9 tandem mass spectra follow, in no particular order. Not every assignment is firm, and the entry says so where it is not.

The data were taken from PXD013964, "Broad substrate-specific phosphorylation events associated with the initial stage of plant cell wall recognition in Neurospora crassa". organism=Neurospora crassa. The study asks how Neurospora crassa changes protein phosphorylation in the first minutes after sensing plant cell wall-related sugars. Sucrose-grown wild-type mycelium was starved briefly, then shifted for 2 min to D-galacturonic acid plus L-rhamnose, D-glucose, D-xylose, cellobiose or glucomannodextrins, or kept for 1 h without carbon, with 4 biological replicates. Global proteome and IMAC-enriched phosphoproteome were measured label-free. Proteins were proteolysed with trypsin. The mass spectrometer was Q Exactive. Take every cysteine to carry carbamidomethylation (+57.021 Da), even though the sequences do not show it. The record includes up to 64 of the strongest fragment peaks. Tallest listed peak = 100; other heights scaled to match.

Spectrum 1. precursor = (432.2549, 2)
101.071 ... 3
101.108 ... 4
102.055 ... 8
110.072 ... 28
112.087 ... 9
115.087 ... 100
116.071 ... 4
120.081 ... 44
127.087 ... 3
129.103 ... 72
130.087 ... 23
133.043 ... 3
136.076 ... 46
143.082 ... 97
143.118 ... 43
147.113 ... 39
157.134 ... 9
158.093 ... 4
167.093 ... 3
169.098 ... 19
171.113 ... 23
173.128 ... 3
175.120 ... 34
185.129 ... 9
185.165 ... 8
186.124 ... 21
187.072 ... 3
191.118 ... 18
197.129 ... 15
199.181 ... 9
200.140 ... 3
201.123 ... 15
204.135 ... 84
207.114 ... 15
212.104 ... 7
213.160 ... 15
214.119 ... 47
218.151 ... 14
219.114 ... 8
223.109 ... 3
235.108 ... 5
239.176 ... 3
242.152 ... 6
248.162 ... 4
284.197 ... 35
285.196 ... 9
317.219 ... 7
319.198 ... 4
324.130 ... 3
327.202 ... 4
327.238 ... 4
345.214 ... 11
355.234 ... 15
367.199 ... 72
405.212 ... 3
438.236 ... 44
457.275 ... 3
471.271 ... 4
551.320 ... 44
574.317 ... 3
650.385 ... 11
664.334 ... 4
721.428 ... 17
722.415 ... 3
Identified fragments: 147.11 [y1 +K]; 204.14 [y2 +G]; 367.20 [y3 +Y]; 438.24 [y4 +A]; 551.32 [y5 +L]; 650.39 [y6 +V]; 721.43 [y7 +A]; 143.08 [b2 +AA]; 214.12 [b3 +A]; 129.10 [y1-H2O]; 130.09 [y1-NH3]; 115.09 [a2]; 186.12 [a3]; 143.12 [internal AV-CO]; 157.13 [internal LA-CO]; 171.11 [internal AV]; 185.13 [internal LA]; 185.17 [internal VL-CO]; 207.11 [internal AY-CO]; 213.16 [internal VL]; 235.11 [internal AY]; 242.15 [internal AAV]; 284.20 [internal AVL]; 355.23 [internal AAVL]; 405.21 [internal LAYG]; 101.11 [immonium K]; 136.08 [immonium Y]
Peptide call: AAAVLAYGK
Match probability: 99%
Precursor error: +4.6 ppm; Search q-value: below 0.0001; Precursor neutral mass: 862.495 Da

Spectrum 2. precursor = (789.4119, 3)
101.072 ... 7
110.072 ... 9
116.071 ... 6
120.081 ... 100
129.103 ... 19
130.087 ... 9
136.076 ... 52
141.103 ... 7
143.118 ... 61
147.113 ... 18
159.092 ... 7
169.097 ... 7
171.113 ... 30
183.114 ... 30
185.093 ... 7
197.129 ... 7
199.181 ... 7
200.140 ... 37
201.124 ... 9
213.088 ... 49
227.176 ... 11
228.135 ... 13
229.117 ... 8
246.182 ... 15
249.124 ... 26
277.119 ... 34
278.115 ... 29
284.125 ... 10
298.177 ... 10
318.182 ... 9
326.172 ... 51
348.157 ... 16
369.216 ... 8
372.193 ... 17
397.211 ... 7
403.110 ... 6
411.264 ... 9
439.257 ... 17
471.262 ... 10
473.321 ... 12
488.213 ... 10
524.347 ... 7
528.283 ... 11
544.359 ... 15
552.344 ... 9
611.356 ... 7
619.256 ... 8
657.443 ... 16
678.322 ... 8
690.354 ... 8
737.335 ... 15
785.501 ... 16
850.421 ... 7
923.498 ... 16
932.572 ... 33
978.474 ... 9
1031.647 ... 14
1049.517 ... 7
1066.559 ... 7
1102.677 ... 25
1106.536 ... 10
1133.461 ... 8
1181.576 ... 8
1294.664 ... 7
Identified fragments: 147.11 [y1 +K]; 473.32 [y4 +GLR]; 544.36 [y5 +A]; 657.44 [y6 +L]; 785.50 [y7 +Q]; 932.57 [y8 +F]; 1031.65 [y9 +V]; 1102.68 [y10 +A]; 228.14 [b2 +QV]; 129.10 [y1-H2O]; 130.09 [y1-NH3]; 488.21 [b4-NH3]; 619.26 [b5-NH3]; 1133.46 [b10-H2O]; 101.07 [a1]; 200.14 [a2]; 318.18 [internal AVF]; 403.11 [internal DDDG]; 120.08 [immonium F]; 136.08 [immonium Y]
Peptide call: QVYNMLDDDGIAVFQLAGLRK
Match probability: 90%
Precursor error: +1.6 ppm; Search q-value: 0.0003; Precursor neutral mass: 2365.214 Da

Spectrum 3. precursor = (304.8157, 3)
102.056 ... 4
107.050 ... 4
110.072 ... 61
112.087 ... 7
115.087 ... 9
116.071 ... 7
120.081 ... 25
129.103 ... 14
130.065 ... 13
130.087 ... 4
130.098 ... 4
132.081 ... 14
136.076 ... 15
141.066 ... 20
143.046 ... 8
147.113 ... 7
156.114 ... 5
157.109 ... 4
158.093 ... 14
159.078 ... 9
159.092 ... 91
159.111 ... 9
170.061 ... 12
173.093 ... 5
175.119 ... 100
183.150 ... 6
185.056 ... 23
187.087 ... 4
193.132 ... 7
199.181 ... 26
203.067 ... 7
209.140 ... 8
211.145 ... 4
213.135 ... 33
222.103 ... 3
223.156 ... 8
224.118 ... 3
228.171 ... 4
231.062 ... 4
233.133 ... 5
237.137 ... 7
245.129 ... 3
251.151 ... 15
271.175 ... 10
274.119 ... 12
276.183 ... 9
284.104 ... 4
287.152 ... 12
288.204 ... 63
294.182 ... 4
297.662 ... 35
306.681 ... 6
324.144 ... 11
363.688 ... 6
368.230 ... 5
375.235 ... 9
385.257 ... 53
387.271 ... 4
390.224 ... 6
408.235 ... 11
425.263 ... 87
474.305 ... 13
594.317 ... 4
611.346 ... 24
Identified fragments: 175.12 [y1 +R]; 288.20 [y2 +L]; 425.26 [y3 +H]; 213.14 [y3^2]; 611.35 [y4 +W]; 363.69 [y5^2 +D]; 157.11 [y1-H2O]; 158.09 [y1-NH3]; 271.18 [y2-NH3]; 408.24 [y3-NH3]; 594.32 [y4-NH3]; 297.66 [y4-NH3^2]; 159.08 [a2]; 203.07 [internal DD-CO]; 223.16 [internal HL-CO]; 231.06 [internal DD]; 251.15 [internal HL]; 324.14 [internal WH]; 110.07 [immonium H]; 112.09 [immonium R-NH3]; 159.09 [immonium W]
Peptide call: ADDWHLR
Match probability: 99%
Precursor error: +0.3 ppm; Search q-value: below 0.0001; Precursor neutral mass: 911.425 Da

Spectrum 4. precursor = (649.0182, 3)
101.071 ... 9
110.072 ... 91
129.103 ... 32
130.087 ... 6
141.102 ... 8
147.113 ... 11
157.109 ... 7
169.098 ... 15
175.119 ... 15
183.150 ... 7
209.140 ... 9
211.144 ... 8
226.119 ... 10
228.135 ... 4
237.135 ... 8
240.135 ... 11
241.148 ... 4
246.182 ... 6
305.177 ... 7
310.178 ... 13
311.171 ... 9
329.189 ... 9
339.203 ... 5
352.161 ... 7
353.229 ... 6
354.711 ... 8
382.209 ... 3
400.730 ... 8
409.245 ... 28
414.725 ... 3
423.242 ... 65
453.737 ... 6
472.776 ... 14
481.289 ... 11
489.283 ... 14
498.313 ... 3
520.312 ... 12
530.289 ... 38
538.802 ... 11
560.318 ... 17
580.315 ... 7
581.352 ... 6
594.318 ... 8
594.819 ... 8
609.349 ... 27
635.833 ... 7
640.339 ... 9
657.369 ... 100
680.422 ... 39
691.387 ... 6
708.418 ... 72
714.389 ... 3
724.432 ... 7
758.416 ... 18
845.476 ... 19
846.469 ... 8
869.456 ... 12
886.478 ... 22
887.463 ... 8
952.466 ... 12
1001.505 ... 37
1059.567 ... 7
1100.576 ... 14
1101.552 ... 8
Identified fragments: 175.12 [y1 +R]; 489.28 [y5]; 560.32 [y6 +A]; 657.37 [y7 +P]; 329.19 [y7^2]; 758.42 [y8 +T]; 886.48 [y9 +Q]; 1001.51 [y10 +D]; 1100.58 [y11 +V]; 353.23 [b3 +RPV]; 481.29 [b4 +Q]; 241.15 [b4^2]; 609.35 [b5 +Q]; 305.18 [b5^2]; 708.42 [b6 +V]; 354.71 [b6^2]; 845.48 [b7 +H]; 423.24 [b7^2]; 472.78 [b8^2 +V]; 1059.57 [b9 +D]; 530.29 [b9^2]; 594.32 [b10^2 +Q]; 157.11 [y1-H2O]; 640.34 [y7-NH3]; 869.46 [y9-NH3]; 237.14 [b2-NH3]; 691.39 [b6-NH3]; 414.73 [b7-NH3^2]; 635.83 [b11-H2O^2]; 581.35 [a5]; 680.42 [a6]; 141.10 [internal PA-CO]; 169.10 [internal PA]; 228.14 [internal VQ]; 240.14 [internal PAA]; 311.17 [internal PAAA]; 352.16 [internal HVD]; 382.21 [internal PAAAA]; 101.07 [immonium Q]; 110.07 [immonium H]; 594.82 [b10^2 M+1]
Peptide call: RPVQQVHVDQTPAAAATR
Match probability: 99%
Precursor error: +2.0 ppm; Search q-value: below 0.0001; Precursor neutral mass: 1944.033 Da

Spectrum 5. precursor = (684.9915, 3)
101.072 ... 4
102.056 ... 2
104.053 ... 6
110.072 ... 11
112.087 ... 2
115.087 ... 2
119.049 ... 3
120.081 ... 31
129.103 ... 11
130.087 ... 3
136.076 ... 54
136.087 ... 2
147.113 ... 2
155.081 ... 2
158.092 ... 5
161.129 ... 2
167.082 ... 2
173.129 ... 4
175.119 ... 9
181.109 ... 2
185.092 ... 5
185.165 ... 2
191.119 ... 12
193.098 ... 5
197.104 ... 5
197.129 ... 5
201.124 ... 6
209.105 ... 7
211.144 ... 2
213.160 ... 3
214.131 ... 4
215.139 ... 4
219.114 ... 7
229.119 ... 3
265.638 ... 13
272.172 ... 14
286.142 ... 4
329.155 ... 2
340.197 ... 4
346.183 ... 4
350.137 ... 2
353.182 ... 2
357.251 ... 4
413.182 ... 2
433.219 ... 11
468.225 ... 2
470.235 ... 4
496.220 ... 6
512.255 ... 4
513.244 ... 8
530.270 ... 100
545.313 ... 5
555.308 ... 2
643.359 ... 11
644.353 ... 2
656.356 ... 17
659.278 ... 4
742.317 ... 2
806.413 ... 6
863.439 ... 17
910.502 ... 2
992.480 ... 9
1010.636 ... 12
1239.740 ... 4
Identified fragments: 175.12 [y1 +R]; 346.18 [y3 +NG]; 433.22 [y4 +S]; 530.27 [y5 +P]; 265.64 [y5^2]; 643.36 [y6 +I]; 806.41 [y7 +Y]; 863.44 [y8 +G]; 992.48 [y9 +E]; 219.11 [b2 +FA]; 496.22 [b5 +GGY]; 659.28 [b6 +Y]; 158.09 [y1-NH3]; 214.13 [y2-H2O]; 329.16 [y3-NH3]; 512.26 [y5-H2O]; 513.24 [y5-NH3]; 742.32 [b7-H2O]; 191.12 [a2]; 468.23 [a5]; 167.08 [internal PS-H2O]; 173.13 [internal TV-CO]; 185.09 [internal PS]; 201.12 [internal TV]; 211.14 [internal IP]; 229.12 [internal VE]; 286.14 [internal VEG]; 350.14 [internal EGY]; 102.06 [immonium E]; 112.09 [immonium R-NH3]; 120.08 [immonium F]; 136.08 [immonium Y]
Peptide call: FAGGYYTTTVEGYIPSNGR
Match probability: 99%
Precursor error: -3.0 ppm; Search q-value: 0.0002; Precursor neutral mass: 2051.953 Da

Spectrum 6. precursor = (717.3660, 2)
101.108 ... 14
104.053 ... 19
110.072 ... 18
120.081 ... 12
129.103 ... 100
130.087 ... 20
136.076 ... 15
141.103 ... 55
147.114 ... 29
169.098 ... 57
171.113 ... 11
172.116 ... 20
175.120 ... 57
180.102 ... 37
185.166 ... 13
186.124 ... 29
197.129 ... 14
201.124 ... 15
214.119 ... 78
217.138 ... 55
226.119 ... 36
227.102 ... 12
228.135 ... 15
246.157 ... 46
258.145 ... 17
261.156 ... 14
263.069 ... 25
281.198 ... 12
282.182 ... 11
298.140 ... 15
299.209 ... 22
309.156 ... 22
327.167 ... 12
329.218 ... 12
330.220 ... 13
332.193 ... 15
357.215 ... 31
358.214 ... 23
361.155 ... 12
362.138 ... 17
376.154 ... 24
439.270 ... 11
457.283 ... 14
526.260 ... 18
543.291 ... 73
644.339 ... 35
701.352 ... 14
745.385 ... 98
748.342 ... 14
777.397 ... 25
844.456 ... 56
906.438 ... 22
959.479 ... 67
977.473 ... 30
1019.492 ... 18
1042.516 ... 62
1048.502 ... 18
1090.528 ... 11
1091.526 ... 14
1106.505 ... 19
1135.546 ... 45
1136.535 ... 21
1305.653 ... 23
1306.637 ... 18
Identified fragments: 175.12 [y1 +R]; 777.40 [y6]; 906.44 [y7 +E]; 977.47 [y8 +A]; 1048.50 [y9 +A]; 1135.55 [y10 +S]; 1305.65 [y12 +GL]; 186.12 [b2 +KG]; 299.21 [b3 +L]; 457.28 [b5 +SA]; 169.10 [b2-NH3]; 281.20 [b3-H2O]; 282.18 [b3-NH3]; 439.27 [b5-H2O]; 101.11 [a1]; 258.15 [internal GLS]; 104.05 [immonium M]
Peptide call: KGLSAAEMQEITR
Match probability: 90%
Precursor error: -11.8 ppm; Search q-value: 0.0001; Precursor neutral mass: 1432.717 Da

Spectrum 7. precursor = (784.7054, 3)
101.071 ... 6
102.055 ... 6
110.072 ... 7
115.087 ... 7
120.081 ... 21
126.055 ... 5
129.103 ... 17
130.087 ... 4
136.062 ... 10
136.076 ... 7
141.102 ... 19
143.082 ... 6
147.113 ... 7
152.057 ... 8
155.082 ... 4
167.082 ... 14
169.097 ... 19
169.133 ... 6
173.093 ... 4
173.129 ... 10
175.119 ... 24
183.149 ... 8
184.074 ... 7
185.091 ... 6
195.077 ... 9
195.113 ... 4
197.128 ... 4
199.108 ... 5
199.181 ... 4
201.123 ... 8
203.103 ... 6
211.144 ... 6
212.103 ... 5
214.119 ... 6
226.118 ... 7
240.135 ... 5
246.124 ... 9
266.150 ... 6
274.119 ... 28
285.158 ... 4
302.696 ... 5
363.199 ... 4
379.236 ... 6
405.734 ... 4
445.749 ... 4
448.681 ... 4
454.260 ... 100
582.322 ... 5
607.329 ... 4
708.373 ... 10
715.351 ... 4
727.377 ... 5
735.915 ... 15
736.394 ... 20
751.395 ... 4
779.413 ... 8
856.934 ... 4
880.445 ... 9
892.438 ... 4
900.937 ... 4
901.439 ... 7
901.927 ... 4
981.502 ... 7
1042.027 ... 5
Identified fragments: 175.12 [y1 +R]; 607.33 [y5]; 708.37 [y6 +T]; 779.41 [y7 +A]; 880.45 [y8 +T]; 981.50 [y9 +T]; 274.12 [b2 +SW]; 246.12 [a2]
Peptide call: SWIPS(ph)PPPDAATATTATSIMTR
Match probability: 60%
Lower-ranked matches: SWIPSPPPDAAT(ph)ATTATSIMTR, 30%
These differ only in where the modification sits.
Precursor neutral mass: 2351.094 Da

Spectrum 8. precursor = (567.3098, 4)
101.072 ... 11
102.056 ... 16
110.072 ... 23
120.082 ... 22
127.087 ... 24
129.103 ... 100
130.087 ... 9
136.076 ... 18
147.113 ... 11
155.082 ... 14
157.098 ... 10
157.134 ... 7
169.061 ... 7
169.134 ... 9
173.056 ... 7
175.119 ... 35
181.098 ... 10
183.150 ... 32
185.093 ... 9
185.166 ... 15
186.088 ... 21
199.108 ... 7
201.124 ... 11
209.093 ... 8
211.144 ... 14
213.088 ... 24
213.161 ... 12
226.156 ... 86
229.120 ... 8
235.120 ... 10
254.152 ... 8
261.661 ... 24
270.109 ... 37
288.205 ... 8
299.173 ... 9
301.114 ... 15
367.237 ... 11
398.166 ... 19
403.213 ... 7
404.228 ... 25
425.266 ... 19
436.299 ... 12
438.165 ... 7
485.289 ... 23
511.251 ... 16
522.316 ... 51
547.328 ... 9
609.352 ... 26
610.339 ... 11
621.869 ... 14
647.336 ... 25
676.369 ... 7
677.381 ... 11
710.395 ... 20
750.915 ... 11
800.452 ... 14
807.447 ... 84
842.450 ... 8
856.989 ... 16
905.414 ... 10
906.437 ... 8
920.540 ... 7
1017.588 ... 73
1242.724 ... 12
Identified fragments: 175.12 [y1 +R]; 288.21 [y2 +L]; 425.27 [y3 +H]; 522.32 [y4 +P]; 261.66 [y4^2]; 609.35 [y5 +S]; 710.40 [y6 +T]; 807.45 [y7 +P]; 404.23 [y7^2]; 920.54 [y8 +L]; 1017.59 [y9 +P]; 1242.72 [y11 +PK]; 621.87 [y11^2]; 750.92 [y13^2 +EE]; 800.45 [y14^2 +V]; 856.99 [y15^2 +L]; 157.10 [b2 +VG]; 254.15 [b3 +P]; 677.38 [y12-H2O^2]; 129.10 [a2]; 226.16 [a3]; 127.09 [internal GP-CO]; 155.08 [internal GP]; 173.06 [internal DG]; 181.10 [internal PT-H2O]; 183.15 [internal PL-CO]; 185.09 [internal SP]; 185.17 [internal LV-CO]; 186.09 [internal GQ]; 199.11 [internal PT]; 201.12 [internal VE-CO]; 211.14 [internal PL]; 213.09 [internal PD]; 213.16 [internal LV]; 229.12 [internal VE]; 235.12 [internal PH]; 270.11 [internal GPD]; 299.17 [internal GQL]; 301.11 [internal DGQ]; 398.17 [internal PDGQ]; 511.25 [internal PDGQL]; 101.07 [immonium Q]; 102.06 [immonium E]; 110.07 [immonium H]
Peptide call: VGPDGQLVEEPKPLPTSPHLR
Match probability: 99%
Precursor error: -0.7 ppm; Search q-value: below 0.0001; Precursor neutral mass: 2265.210 Da

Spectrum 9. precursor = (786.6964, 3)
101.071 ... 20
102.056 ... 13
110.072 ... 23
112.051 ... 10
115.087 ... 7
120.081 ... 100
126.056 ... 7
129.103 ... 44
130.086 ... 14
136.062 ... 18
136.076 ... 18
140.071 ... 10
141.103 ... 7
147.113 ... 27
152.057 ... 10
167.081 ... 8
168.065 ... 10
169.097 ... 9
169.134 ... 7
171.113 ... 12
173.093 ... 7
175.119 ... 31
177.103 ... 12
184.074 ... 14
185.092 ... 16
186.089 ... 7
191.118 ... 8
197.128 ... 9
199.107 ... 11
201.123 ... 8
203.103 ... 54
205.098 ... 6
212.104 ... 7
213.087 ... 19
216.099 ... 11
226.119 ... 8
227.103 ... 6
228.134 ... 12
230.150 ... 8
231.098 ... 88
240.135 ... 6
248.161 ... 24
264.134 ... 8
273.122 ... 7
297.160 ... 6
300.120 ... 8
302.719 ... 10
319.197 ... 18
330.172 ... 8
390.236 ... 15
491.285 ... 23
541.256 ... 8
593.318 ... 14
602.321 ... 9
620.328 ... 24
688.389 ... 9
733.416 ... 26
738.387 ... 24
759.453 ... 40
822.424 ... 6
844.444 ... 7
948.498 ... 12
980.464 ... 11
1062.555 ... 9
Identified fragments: 147.11 [y1 +K]; 248.16 [y2 +T]; 319.20 [y3 +A]; 390.24 [y4 +A]; 491.29 [y5 +T]; 620.33 [y6 +E]; 733.42 [y7 +L]; 231.10 [b2 +TE]; 330.17 [b3 +V]; 129.10 [y1-H2O]; 130.09 [y1-NH3]; 230.15 [y2-H2O]; 602.32 [y6-H2O]; 844.44 [y8-NH3]; 213.09 [b2-H2O]; 980.46 [b10-H2O]; 203.10 [a2]; 173.09 [internal TA]; 177.10 [internal FG-CO]; 186.09 [internal AN]; 205.10 [internal FG]; 228.13 [internal VQ]; 101.07 [immonium Q]; 102.06 [immonium E]; 110.07 [immonium H]; 120.08 [immonium F]
Peptide call: TEVQFGHAGAFANS(ph)QLETAATK
Match probability: 75%
Lower-ranked matches: T(ph)EVQFGHAGAFANSQLETAATK, 10%
These differ only in where the modification sits.
Precursor neutral mass: 2357.067 Da